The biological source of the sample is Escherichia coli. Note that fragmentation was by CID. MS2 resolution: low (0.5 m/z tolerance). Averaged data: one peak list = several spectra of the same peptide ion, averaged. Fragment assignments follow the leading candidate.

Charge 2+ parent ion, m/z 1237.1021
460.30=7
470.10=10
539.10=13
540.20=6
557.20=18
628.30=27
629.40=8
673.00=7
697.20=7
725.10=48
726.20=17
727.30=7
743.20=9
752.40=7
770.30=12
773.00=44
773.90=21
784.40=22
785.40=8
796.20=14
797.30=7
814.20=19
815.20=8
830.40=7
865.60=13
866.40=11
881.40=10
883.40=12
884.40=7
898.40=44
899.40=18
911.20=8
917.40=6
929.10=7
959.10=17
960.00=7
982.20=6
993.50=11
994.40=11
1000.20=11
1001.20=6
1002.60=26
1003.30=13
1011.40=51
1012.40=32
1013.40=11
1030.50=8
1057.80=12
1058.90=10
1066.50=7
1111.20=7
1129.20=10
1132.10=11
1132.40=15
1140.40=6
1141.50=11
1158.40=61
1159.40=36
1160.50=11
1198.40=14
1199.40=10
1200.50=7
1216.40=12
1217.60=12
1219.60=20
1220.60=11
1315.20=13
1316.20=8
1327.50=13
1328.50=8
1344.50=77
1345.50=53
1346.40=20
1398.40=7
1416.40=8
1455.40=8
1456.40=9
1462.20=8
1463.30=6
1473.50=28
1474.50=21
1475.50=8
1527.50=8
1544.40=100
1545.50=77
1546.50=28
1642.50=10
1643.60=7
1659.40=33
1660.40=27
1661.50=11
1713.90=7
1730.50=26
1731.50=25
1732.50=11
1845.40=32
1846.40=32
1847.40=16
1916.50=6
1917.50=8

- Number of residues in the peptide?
  21 residues long.

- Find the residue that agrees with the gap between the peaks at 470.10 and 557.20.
  The gap amounts to 87.10; the matching residue is serine (S) at residue mass 87.03.

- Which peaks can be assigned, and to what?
  * 628.30 = y6+
* 784.40 = y7+
* 898.40 = y8+
* 1011.40 = y9+
* 1158.40 = y10+
* 1344.50 = y11+
* 1473.50 = y12+
* 1544.40 = y13+
* 773.00 = y13++
* 1659.40 = y14+
* 830.40 = y14++
* 1730.50 = y15+
* 1002.60 = y17++
* 1066.50 = y18++
* 1132.10 = y19++
* 470.10 = b4+
* 557.20 = b5+
* 743.20 = b6+
* 814.20 = b7+
* 929.10 = b8+
* 1000.20 = b9+
* 1129.20 = b10+
* 1315.20 = b11+
* 1462.20 = b12+
* 1845.40 = b15+
* 994.40 = y9-NH3+
* 1140.40 = y10-H2O+
* 1327.50 = y11-NH3+
* 1455.40 = y12-H2O+
* 1527.50 = y13-NH3+
* 1642.50 = y14-NH3+
* 539.10 = b5-H2O+
* 725.10 = b6-H2O+
* 796.20 = b7-H2O+
* 911.20 = b8-H2O+
* 982.20 = b9-H2O+
* 1111.20 = b10-H2O+
* 540.20 = b5-H2O+ 13C
* 629.40 = y6+ 13C
* 785.40 = y7+ 13C
* 797.30 = b7-H2O+ 13C
* 815.20 = b7+ 13C
* 899.40 = y8+ 13C
* 1001.20 = b9+ 13C
* 1012.40 = y9+ 13C
* 1159.40 = y10+ 13C
* 1316.20 = b11+ 13C
* 1328.50 = y11-NH3+ 13C
* 1345.50 = y11+ 13C
* 1463.30 = b12+ 13C
* 1474.50 = y12+ 13C
* 1545.50 = y13+ 13C
* 1643.60 = y14-NH3+ 13C
* 1660.40 = y14+ 13C
* 1731.50 = y15+ 13C
* 1846.40 = b15+ 13C

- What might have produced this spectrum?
    Q(-17.03)VMQSWADAEWFLNRPALAEK [99%]

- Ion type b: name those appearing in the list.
  b4, b5, b6, b7, b8, b9, b10, b11, b12 and b15.